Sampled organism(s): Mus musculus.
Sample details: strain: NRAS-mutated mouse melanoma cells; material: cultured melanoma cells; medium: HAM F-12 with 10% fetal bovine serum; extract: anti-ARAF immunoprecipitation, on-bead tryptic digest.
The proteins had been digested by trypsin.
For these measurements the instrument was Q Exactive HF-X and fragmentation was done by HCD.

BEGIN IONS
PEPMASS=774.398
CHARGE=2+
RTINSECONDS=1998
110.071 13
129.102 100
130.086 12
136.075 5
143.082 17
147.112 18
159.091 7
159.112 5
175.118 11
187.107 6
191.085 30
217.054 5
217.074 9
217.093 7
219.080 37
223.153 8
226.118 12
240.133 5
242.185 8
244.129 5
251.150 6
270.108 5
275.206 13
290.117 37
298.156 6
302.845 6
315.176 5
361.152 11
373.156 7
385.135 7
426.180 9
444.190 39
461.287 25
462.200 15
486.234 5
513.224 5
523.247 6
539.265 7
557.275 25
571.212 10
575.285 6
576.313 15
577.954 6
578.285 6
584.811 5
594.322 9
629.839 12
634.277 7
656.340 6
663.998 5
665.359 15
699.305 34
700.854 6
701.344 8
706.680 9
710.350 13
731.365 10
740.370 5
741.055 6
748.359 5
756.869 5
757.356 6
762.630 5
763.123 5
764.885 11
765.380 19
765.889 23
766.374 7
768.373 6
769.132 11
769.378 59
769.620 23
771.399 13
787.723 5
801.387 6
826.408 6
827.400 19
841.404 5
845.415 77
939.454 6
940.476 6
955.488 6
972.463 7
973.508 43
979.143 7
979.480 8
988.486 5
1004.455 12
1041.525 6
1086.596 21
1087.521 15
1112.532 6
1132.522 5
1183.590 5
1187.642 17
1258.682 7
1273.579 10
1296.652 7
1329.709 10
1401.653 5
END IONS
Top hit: SMAATIKPGDDWKK (99%)
PTMs: none
Elemental formula: C68H110N18O21S
Calculated mass: 1546.7814 Da
Species: Mus musculus
Measured neutral mass: 1546.781 Da
Peaks accounted for:
| m/z | ion |
|---|---|
| 147.112 | y1 |
| 275.206 | y2 |
| 461.287 | y3 |
| 576.313 | y4 |
| 748.359 | y6 |
| 845.415 | y7 |
| 973.508 | y8 |
| 1086.596 | y9 |
| 1187.642 | y10 |
| 594.322 | y10++ |
| 1258.682 | y11 |
| 629.839 | y11++ |
| 1329.709 | y12 |
| 665.359 | y12++ |
| 219.080 | b2 |
| 290.117 | b3 |
| 361.152 | b4 |
| 462.200 | b5 |
| 575.285 | b6 |
| 972.463 | b10 |
| 1087.521 | b11 |
| 1273.579 | b12 |
| 701.344 | b13++ |
| 129.102 | y1-H2O |
| 130.086 | y1-NH3 |
| 827.400 | y7-H2O |
| 955.488 | y8-H2O |
| 444.190 | b5-H2O |
| 557.275 | b6-H2O |
| 191.085 | a2 |
| 765.380 | p-H2O++ |
| 765.889 | p-NH3++ |
| 143.082 | internal-AA |
| 226.118 | internal-AAT-H2O |
| 242.185 | internal-IK |
| 244.129 | internal-AAT |
| 270.108 | internal-PGD |
| 385.135 | internal-PGDD |
| 571.212 | internal-PGDDW |
| 699.305 | internal-PGDDWK |
| 159.091 | imm W |